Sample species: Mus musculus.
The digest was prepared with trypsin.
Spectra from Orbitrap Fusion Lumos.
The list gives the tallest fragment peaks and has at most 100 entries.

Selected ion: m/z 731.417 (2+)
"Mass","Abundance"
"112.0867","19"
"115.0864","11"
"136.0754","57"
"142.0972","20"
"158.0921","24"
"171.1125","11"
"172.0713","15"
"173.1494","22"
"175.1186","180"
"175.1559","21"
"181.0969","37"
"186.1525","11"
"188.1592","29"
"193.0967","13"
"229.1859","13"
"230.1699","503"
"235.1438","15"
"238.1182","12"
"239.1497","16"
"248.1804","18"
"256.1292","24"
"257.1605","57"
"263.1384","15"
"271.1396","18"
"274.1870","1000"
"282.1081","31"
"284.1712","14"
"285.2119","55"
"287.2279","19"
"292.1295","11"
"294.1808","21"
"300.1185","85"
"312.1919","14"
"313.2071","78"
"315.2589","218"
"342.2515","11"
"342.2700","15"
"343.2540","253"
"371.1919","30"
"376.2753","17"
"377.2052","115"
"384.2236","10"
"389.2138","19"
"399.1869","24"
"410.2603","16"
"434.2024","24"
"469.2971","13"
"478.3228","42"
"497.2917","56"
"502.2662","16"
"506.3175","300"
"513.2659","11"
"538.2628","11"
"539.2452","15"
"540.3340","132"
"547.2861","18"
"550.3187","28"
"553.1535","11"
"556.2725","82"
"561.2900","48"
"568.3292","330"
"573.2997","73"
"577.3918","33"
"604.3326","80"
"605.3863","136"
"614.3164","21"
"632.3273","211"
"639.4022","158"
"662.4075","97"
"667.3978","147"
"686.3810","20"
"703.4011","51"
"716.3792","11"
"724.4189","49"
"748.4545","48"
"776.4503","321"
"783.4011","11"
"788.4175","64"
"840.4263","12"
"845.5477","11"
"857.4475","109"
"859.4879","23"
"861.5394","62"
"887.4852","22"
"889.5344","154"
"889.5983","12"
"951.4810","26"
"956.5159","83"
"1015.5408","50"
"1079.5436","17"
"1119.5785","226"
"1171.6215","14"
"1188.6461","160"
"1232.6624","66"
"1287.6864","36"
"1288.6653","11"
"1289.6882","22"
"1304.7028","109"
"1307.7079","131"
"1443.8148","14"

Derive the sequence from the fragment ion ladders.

The precursor sits at m/z 731.417 with charge 2+, so the neutral mass is 1460.819 Da.

y series read C-terminus first; origin at water plus a proton (19.018):
y1 175.1186: +156.1008 = R
y2 274.1870: +99.0684 = V
y3 389.2138: +115.0268 = D
y5 573.2997: +184.0859 = a gap that fits P + S (order open)
y6 686.3810: +113.0813 = L/I
y8 857.4475: +171.0665 = a gap that fits G + N (order open)
y9 956.5159: +99.0684 = V
y10 1119.5785: +163.0626 = Y
End of the y ladder to MH+: 342.25 = L/I with the terminal +229.16

Reading from the N-terminal end, the b series starts at a proton (1.007):
b1 343.2540: +342.2467 = L/I with the terminal +229.16
b2 506.3175: +163.0635 = Y
b3 605.3863: +99.0688 = V
b4 662.4075: +57.0212 = G
b5 776.4503: +114.0428 = N
b6 889.5344: +113.0841 = L/I
b(n) 1188.6461: +299.1117 = residues left unassigned
From the last b ion up to MH+ less water: 255.17 = a gap that fits R + V (order open)

Putting the steps together: [+229.1629]-LYVGNL[gap 184.0859]DVR. This is not a full sequence. Leu and Ile weigh the same, so both are written L.

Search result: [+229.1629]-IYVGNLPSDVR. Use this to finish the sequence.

PS accounts for the 184.0859 gap (calc. 184.085).
Calculated mass 1460.819 Da; observed 1460.819 Da.

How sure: 0.99
Peak identities:
- y2, 274.19
- cleaved tag, 230.17
- b5, 776.45
- b2, 506.32
- b1, 343.25
- y10, 1119.58
- a1, 315.26
- y1, 175.12
- b9, 1188.65
- b6, 889.53
- b3, 605.39
- y8, 857.45
- b4, 662.41
- PSD internal, 300.12
- y9, 956.52
- y5-NH3, 556.27
- y5, 573.30
- a6, 861.54
- y2-NH3, 257.16
- Y immonium, 136.08
- a5, 748.45
- a2, 478.32
- a3, 577.39
- PSD-H2O internal, 282.11
- y1-NH3, 158.09
- PSDV internal, 399.19
- YVGN internal, 434.20
- y6, 686.38
- y3, 389.21
- R-NH3 immonium, 112.09
- VGN internal, 271.14
- GN internal, 172.07
- YV internal, 263.14
- YV-CO internal, 235.14
- b9-NH3, 1171.62
- y8-NH3, 840.43
- y7-NH3, 783.40
- VGNL internal, 384.22